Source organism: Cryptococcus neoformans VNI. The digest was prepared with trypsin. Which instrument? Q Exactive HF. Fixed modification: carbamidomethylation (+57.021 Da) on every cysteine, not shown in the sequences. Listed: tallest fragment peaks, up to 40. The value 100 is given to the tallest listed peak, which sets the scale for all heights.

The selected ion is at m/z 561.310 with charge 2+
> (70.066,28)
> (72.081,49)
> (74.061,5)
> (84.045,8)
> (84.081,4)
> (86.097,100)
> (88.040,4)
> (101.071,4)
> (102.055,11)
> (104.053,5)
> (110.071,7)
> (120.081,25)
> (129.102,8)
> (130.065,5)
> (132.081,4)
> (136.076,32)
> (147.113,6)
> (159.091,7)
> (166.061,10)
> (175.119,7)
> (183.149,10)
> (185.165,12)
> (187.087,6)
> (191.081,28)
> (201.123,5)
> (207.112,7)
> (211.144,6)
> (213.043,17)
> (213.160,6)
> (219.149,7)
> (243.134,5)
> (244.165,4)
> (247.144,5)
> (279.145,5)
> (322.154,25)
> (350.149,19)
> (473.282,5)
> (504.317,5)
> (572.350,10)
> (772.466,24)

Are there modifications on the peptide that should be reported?
No, there is none to report.

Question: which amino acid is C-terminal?
It is arginine (R).

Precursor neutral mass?
Result 1120.605 Da; calc: (m/z − 1.00728) × 2.

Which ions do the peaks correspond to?
  86.097 imm. L/I
  72.081 imm. V
  136.076 imm. Y
  322.154 a2
  772.466 y7
  350.149 b2
  185.165 internal-IV-CO
  572.350 y5
  84.045 imm. Q-NH3
  175.119 y1
  159.091 imm. W
  213.160 internal-IV
  473.282 y4
  201.123 internal-SI
  101.071 imm. Q

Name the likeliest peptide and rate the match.
- YWSIVQAVR 99%

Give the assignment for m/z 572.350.
The peak at m/z 572.350 belongs to y5, i.e. the last 5 residues (VQAVR), charge 1+.